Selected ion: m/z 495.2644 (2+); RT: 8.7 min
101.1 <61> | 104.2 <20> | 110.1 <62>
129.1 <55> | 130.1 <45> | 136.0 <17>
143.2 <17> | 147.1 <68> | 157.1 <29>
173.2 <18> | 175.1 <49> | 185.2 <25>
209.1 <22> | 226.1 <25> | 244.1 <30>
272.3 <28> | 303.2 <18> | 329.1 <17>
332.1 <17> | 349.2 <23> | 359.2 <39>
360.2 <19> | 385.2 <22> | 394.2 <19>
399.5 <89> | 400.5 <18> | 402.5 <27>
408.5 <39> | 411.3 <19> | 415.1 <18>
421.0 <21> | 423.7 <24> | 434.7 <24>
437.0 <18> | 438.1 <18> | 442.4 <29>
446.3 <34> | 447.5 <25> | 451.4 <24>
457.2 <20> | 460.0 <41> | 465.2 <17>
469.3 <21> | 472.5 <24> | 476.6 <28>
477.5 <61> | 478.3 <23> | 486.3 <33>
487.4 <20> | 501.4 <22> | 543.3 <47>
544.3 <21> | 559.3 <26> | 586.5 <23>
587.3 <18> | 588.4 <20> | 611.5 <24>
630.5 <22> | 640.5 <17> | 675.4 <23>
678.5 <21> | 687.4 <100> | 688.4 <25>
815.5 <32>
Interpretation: ACQGEVVRK
Est. probability: 99%
PTMs: none
Theoretical neutral mass: 988.5124 Da
Precursor mass error: +1.9 ppm
Intensity explained: 28%
Bond coverage: 5 of 8
Taxon: Mus musculus
Observed mass: 988.514 Da
Residues whose order the peaks leave open: Q3-G4, V7-K9
Identified fragments:
129.1  y1-H2O
147.1  y1 or a2
157.1  b2-H2O
175.1  b2
303.2  y2 or b3
408.5  y7^2+
460.0  y8^2+
486.3  prec-H2O^2+
501.4  y4
588.4  b6
630.5  y5
687.4  y6 or b7
815.5  y7

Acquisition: Organism: Mus musculus. Protease: trypsin. How were the spectra acquired? On Orbitrap Fusion Lumos, using HCD. MS2 resolution: low (0.5 m/z tolerance).